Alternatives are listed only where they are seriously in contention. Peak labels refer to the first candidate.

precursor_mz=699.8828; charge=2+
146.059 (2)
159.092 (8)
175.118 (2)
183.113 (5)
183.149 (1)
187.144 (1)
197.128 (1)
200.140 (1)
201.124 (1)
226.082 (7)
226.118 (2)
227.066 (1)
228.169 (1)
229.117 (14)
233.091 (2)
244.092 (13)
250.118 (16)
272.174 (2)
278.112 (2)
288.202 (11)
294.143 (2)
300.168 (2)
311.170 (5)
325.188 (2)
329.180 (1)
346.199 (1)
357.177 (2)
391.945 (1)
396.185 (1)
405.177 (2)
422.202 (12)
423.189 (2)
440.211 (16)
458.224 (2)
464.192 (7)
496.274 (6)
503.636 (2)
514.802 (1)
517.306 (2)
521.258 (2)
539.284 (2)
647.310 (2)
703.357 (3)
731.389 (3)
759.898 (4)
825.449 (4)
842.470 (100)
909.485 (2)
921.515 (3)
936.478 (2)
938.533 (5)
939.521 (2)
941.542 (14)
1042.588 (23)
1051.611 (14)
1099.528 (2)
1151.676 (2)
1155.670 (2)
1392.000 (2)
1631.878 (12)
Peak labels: y1 at 175.118; y2 at 288.202; y7 at 842.470; y8 at 941.542; y9 at 1042.588; y10 at 1155.670; b2 at 244.092; b3 at 357.177; b4 at 458.224; y7-NH3 at 825.449; b2-H2O at 226.082; b2-NH3 at 227.066; b4-H2O at 440.211; b5-H2O at 539.284; a3 at 329.180; TV-H2O internal at 183.113; VP internal at 197.128; TV internal at 201.124; DL internal at 229.117
Possible peptides:
1) ENITVPLQTDLR	secure
PTMs: none | Formula: C60H103N17O21 | Error: -0.3 ppm | Cleavages seen: 6 of 11 | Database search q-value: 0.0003 | Taxon: Homo sapiens | Precursor neutral mass: 1397.751 Da

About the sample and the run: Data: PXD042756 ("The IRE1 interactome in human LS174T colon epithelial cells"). The biological material was derived from Homo sapiens. The sample: strain: LS174T; material: colon epithelial cell line. The enzyme used for digestion was trypsin. Acquisition instrument: Q Exactive. Charge deconvolution was applied to those fragments whose charge was readable.